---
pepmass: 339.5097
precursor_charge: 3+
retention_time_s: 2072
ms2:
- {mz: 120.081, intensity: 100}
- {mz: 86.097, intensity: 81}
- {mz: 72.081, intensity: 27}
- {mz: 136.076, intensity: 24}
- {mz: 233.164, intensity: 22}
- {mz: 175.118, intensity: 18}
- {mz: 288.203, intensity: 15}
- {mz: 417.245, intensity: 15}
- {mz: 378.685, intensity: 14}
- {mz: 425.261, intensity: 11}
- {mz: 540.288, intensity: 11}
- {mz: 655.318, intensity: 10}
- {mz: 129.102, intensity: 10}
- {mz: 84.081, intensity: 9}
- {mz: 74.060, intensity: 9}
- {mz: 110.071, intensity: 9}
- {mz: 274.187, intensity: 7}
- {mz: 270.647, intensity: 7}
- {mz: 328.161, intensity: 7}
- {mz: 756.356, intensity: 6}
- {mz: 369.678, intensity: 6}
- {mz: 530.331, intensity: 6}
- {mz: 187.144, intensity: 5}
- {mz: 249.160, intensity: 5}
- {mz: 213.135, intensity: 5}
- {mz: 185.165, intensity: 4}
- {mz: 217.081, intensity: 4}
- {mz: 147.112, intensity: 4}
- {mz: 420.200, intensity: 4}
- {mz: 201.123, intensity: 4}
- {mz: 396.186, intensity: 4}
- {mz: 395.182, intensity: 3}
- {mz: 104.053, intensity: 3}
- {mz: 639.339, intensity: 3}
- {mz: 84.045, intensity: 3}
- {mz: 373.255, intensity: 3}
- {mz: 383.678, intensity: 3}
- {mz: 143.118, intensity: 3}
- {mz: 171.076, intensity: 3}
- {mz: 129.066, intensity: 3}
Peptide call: FLTDDHLR
ID confidence: firm, 99%
Competing matches: n/a
PTMs: none | Chemical formula: C45H69N13O14 | Monoisotopic mass: 1015.5087 Da | Mass error: -1.4 ppm | Cleavages seen: 6 of 7 | Neutral mass: 1015.507 Da
Assignments: {"y1": 175.118, "y2": 288.203, "y3": 425.261, "y3++": 213.135, "y4": 540.288, "y4++": 270.647, "y5": 655.318, "y5++": 328.161, "y6": 756.356, "y6++": 378.685, "y6-H2O++": 369.678, "a2": 233.164, "internal TD": 217.081, "immonium T": 74.060, "immonium L/I": 86.097, "immonium H": 110.071, "immonium F": 120.081}

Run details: The material is from Maribacter sp. MAR_2009_72. Conditions of this sample: strain: MAR_2009_72 (DSM 29384); material: cells; medium: HaHa_100V with 0.3 g/L casamino acids; treatment: galactose; dose: 2 g/L; time: harvest at OD600 0.25. The peptides come from proteins digested with trypsin. Setup: Q Exactive HF, HCD.